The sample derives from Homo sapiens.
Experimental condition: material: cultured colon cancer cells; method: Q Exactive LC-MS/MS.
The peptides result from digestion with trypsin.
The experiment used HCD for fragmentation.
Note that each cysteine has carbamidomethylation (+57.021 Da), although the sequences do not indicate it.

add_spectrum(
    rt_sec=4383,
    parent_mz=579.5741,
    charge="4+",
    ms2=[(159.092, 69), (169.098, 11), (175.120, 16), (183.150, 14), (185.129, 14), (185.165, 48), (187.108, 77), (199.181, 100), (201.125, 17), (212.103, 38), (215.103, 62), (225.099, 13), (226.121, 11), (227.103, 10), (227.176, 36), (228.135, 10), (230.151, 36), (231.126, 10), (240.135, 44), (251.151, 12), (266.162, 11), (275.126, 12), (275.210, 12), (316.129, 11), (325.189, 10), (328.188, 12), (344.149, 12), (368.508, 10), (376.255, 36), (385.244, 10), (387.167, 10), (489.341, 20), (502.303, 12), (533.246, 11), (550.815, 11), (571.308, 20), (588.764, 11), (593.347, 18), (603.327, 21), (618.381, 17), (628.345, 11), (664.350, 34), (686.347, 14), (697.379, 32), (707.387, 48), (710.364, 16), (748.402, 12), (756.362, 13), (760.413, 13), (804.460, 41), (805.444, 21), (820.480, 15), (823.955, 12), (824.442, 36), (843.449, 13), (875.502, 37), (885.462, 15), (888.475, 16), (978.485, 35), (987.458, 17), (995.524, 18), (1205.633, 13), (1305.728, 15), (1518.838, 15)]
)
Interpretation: ILVDVEKVDWDKAWEITKK [99%]
Elemental formula: C108H171N25O31; Explained intensity: 34%; Source protein: Glycogen phosphorylase, brain form (PYGB, P11216); Location: 353-371; Organism: Homo sapiens; Precursor neutral mass: 2314.267 Da; Order taken from the database: D4-V5, K7-V8, D9-D11
Peaks accounted for: 159.092 (W immonium), 199.181 (a2+), 227.176 (b2+), 275.210 (y2+), 328.188 (int(LVD)), 344.149 (int(DVE)), 376.255 (y3+), 387.167 (int(AWE)), 489.341 (y4+), 502.303 (y8++), 550.815 (y9-H2O++), 618.381 (y5+), 710.364 (y11++), 804.460 (y6+), 823.955 (y13++), 875.502 (y7+), 888.475 (y14++), 995.524 (y16++)